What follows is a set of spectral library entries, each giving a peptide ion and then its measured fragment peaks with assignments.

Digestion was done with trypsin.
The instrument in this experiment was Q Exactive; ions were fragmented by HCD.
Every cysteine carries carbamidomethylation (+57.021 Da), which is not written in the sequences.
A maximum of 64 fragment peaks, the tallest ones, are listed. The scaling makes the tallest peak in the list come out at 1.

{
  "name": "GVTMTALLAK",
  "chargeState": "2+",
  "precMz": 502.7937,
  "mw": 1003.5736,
  "moz": [129.1022, 157.0971, 667.8557, 616.4019, 72.0815, 86.0970, 848.4888, 205.1004, 747.4406, 120.0808, 618.3217, 258.1446, 145.0971, 74.0608, 564.3138, 218.1496, 515.3544, 415.7445, 718.3807, 493.7880, 331.2334, 147.1129, 100.0761, 233.0949, 175.1189, 588.3248, 560.8088, 104.0532, 173.0918, 240.1342, 687.3818, 435.2704, 143.1177, 292.1299, 295.1760, 723.3731, 173.1280, 444.3174, 286.1754, 686.8677, 127.0865, 213.1234, 83.0609, 70.0658, 322.1864, 96.8162, 658.8494, 320.1229, 130.0861, 191.1176, 84.0812, 500.2538, 84.0449, 286.1393, 734.4161, 518.2634, 494.7397, 200.1385, 317.2191, 470.2954, 651.8464, 136.0753, 171.1122, 294.6652],
  "intensity": [1.000, 0.472, 0.470, 0.468, 0.351, 0.310, 0.304, 0.241, 0.177, 0.174, 0.168, 0.161, 0.154, 0.152, 0.135, 0.134, 0.130, 0.125, 0.124, 0.116, 0.110, 0.104, 0.103, 0.098, 0.097, 0.096, 0.094, 0.088, 0.088, 0.083, 0.081, 0.077, 0.072, 0.071, 0.071, 0.060, 0.059, 0.056, 0.056, 0.054, 0.051, 0.049, 0.048, 0.046, 0.046, 0.046, 0.045, 0.044, 0.044, 0.043, 0.043, 0.042, 0.040, 0.040, 0.038, 0.034, 0.033, 0.032, 0.032, 0.032, 0.032, 0.030, 0.030, 0.028],
  "ann": ["a2", "b2", "", "y6", "imm(V)", "imm(L/I)", "y8", "int TM-CO", "y7", "", "", "b3", "int TA-CO", "imm(T)", "", "y2", "y5", "y8-H2O^2+", "", "parent-H2O^2+", "y3", "y1", "", "int TM", "", "", "", "imm(M)", "int TA", "b3-H2O", "", "", "", "", "", "", "", "y4", "int TAL", "", "", "", "", "", "", "", "", "", "y1-NH3", "", "imm(K-NH3)", "", "", "", "", "", "", "y2-H2O", "", "", "", "", "", ""]
}
Posterior probability: 0.99

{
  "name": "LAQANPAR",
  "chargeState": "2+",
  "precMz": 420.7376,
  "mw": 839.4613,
  "moz": [86.0970, 288.2024, 175.1188, 157.1334, 528.2886, 319.6719, 101.0713, 173.0922, 70.0659, 343.2095, 376.1938, 656.3480, 185.1285, 129.1025, 639.3259, 84.0815, 84.0450, 457.2518, 96.8180, 201.0874, 215.1146, 102.0554, 200.1029, 403.1902, 136.0755, 374.2149, 110.0715, 158.0923, 510.7816, 72.0816, 638.3265, 147.1129, 172.1067, 63.2119, 553.2096, 212.1020, 727.3790, 86.0603, 313.1854, 207.1117, 155.0809, 74.0606, 342.6918, 311.6498, 297.1173, 402.2112, 328.6765, 244.1648, 113.0709, 87.0558, 537.2744, 587.3215, 269.6453, 63.2083, 130.0862, 326.1804, 271.1746, 489.2099, 183.0759, 237.1229, 344.2083, 359.2274, 385.1829, 728.3915],
  "intensity": [1.000, 0.701, 0.558, 0.463, 0.450, 0.410, 0.392, 0.341, 0.289, 0.286, 0.284, 0.283, 0.271, 0.269, 0.257, 0.256, 0.221, 0.191, 0.171, 0.156, 0.154, 0.151, 0.141, 0.137, 0.136, 0.134, 0.132, 0.123, 0.119, 0.113, 0.108, 0.108, 0.108, 0.104, 0.102, 0.097, 0.097, 0.092, 0.089, 0.088, 0.087, 0.085, 0.084, 0.081, 0.079, 0.074, 0.073, 0.069, 0.061, 0.059, 0.059, 0.058, 0.055, 0.048, 0.038, 0.036, 0.036, 0.036, 0.035, 0.035, 0.034, 0.033, 0.033, 0.033],
  "ann": ["imm(L/I)", "", "y1", "a2", "y5", "", "imm(Q)", "", "imm(P)", "y3", "", "y6", "b2", "", "y6-NH3", "", "imm(Q-NH3)", "y4", "", "", "", "", "int AQ", "", "", "", "", "y1-NH3", "", "", "", "", "int AQ-CO", "", "", "int NP", "y7", "", "b3", "", "", "", "", "", "", "", "y6^2+", "", "", "imm(N)", "", "", "", "", "", "y3-NH3", "", "", "", "", "", "", "int AQAN", ""]
}
Posterior probability: 0.99

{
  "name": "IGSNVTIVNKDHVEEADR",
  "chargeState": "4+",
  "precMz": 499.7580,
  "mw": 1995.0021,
  "moz": [763.3830, 656.3175, 712.8585, 606.7833, 619.2654, 175.1187, 685.3621, 855.3961, 343.1837, 490.7696, 970.4219, 758.4136, 490.2809, 718.3387, 259.1038, 214.1546, 812.9158, 202.0821, 628.3128, 187.1438, 754.8754, 171.1126, 549.7613, 756.4000, 215.1391, 505.7554, 754.3805, 186.1238, 622.3070, 358.1716, 330.1773, 197.1288, 554.2908, 166.0860, 1212.5619, 201.1236, 143.1180, 361.1810, 242.1495, 555.2870, 598.2652, 472.2564, 371.2048, 169.1337, 609.6411, 490.2158, 241.0929, 272.1610, 214.1188, 648.3152, 459.2182, 196.1445, 1098.5159, 616.3338, 229.1192, 173.1282, 509.2600, 612.2687, 647.3121, 224.1393, 169.0970, 141.1022, 808.4288, 569.3043],
  "intensity": [1.000, 0.694, 0.440, 0.420, 0.366, 0.329, 0.327, 0.269, 0.249, 0.232, 0.228, 0.227, 0.221, 0.220, 0.218, 0.214, 0.193, 0.192, 0.188, 0.184, 0.170, 0.167, 0.167, 0.164, 0.162, 0.159, 0.152, 0.145, 0.145, 0.143, 0.141, 0.139, 0.128, 0.121, 0.114, 0.113, 0.111, 0.109, 0.107, 0.099, 0.097, 0.093, 0.088, 0.082, 0.079, 0.078, 0.076, 0.073, 0.073, 0.069, 0.068, 0.066, 0.066, 0.065, 0.063, 0.062, 0.062, 0.062, 0.061, 0.060, 0.059, 0.059, 0.059, 0.058],
  "ann": ["y13^2+", "y11^2+", "y12^2+", "y10^2+", "y5", "y1", "", "y7", "", "", "y8", "", "", "y6", "int GSN", "", "y14^2+", "int SN", "y17^3+", "int TI-CO", "y13-NH3^2+", "b2", "y9^2+", "", "int TI", "", "y13-H2O^2+", "int NV-CO", "", "int NKD", "", "int TI-H2O", "b6-H2O", "", "y10", "int VT", "a2", "y3", "", "", "y10-NH3^2+", "", "", "", "", "", "int GSN-H2O", "", "int NV", "", "", "", "y9", "", "int VE", "int VT-CO", "y13^3+", "", "y11-H2O^2+", "", "", "", "", ""]
}
Posterior probability: 0.99